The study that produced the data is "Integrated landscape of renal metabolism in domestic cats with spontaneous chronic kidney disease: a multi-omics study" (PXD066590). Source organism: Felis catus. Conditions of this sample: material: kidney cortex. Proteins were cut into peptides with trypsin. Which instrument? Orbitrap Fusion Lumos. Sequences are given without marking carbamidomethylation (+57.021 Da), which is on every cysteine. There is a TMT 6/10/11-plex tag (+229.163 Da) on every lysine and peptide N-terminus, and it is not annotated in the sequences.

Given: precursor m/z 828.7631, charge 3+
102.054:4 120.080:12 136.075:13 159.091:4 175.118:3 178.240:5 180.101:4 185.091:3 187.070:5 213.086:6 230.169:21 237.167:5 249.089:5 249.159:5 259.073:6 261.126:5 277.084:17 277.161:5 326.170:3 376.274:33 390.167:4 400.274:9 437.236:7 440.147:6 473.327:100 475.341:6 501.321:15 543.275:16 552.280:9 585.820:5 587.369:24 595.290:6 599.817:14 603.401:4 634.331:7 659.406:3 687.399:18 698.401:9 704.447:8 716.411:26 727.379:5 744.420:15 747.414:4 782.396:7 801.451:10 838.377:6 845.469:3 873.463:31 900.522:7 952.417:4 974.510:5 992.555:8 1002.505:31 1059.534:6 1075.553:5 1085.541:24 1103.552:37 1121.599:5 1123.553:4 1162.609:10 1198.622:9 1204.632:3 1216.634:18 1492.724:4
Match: GITWGEETLM[+15.9949]EYLENPK
Probability: 99%
PTMs: oxidation on M10; Chemical formula: C106[13C]8H176N22[15N]2O35S; Mass error: +0.6 ppm; Backbone bonds with an ion: 14 of 16; Residues the ladder does not order: G1-I2, Y12-L13
What each peak is: 376.274: y1, 473.327: y2, 237.167: y2++, 587.369: y3, 716.411: y4, 992.555: y6, 1121.599: y7, 400.274: b2, 501.321: b3, 687.399: b4, 744.420: b5, 873.463: b6, 1002.505: b7, 1103.552: b8, 1216.634: b9, 1492.724: b11, 698.401: y4-H2O, 1204.632: y8-CH4SO, 1085.541: b8-H2O, 1198.622: b9-H2O, 659.406: a4, 845.469: a6, 974.510: a7, 1075.553: a8, 187.070: internal GE, 249.089: internal M[+15.9949]E-CO, 259.073: internal M[+15.9949]E-H2O, 261.126: internal LM[+15.9949], 277.084: internal M[+15.9949]E, 390.167: internal LM[+15.9949]E, 440.147: internal M[+15.9949]EY, 102.054: immonium E, 136.075: immonium Y, 159.091: immonium W, 230.169: cleaved tag